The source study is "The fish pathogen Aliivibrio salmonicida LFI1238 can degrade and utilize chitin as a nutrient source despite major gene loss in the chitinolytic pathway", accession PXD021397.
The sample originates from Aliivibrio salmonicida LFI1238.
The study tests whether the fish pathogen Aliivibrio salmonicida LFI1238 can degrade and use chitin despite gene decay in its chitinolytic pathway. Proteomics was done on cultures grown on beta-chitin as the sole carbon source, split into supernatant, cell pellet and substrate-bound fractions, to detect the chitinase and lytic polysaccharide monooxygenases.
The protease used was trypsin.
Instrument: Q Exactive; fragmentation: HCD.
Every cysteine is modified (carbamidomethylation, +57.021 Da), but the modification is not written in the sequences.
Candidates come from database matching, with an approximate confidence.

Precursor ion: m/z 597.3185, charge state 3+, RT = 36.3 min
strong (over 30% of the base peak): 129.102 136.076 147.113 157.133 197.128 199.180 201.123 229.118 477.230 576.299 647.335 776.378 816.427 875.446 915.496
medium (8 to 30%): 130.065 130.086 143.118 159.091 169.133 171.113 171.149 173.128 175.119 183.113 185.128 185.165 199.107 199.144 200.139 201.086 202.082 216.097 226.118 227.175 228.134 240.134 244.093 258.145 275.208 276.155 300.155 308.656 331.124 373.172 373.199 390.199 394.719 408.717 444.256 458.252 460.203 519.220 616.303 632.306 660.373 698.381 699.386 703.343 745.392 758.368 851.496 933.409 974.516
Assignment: M(+15.99)NKEILAVVEAVSNEK, probability 99%
Mods: oxidation on M1 | Formula: C76H132N20O27S | Monoisotopic mass: 1788.9292 Da | Cleavages seen: 12 of 15 | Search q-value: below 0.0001 | Protein match: Transcription termination/antitermination protein NusA (nusA, B6ENE1) | Residues: 1-16 | Protein's organism: Aliivibrio salmonicida | Neutral mass: 1788.934 Da | Order not fixed by the main ion series: M1-E4
Peak assignments:
y1-H2O	129.102
y1-NH3	130.086
internal AV-CO	143.118
y1	147.113
internal LA-CO	157.133
internal AV	171.113
internal VV-CO	171.149
internal LA	185.128
internal VV	199.144
internal IL-CO	199.180
internal EA	201.086
internal VE-CO	201.123
internal SN	202.082
internal NE-CO	216.097
internal IL	227.175
internal VE	229.118
internal NE	244.093
y2-H2O	258.145
y2	276.155
internal VEA	300.155
internal SNE	331.124
y3-NH3	373.172
b6++	373.199
y3	390.199
b7++	408.717
b8++	458.252
y4-NH3	460.203
y4	477.230
b4	519.220
y5	576.299
b5	632.306
y6	647.335
b6	745.392
y7-H2O	758.368
y7	776.378
b7	816.427
b8-CH4SO	851.496
y8	875.446
b8	915.496
y9	974.516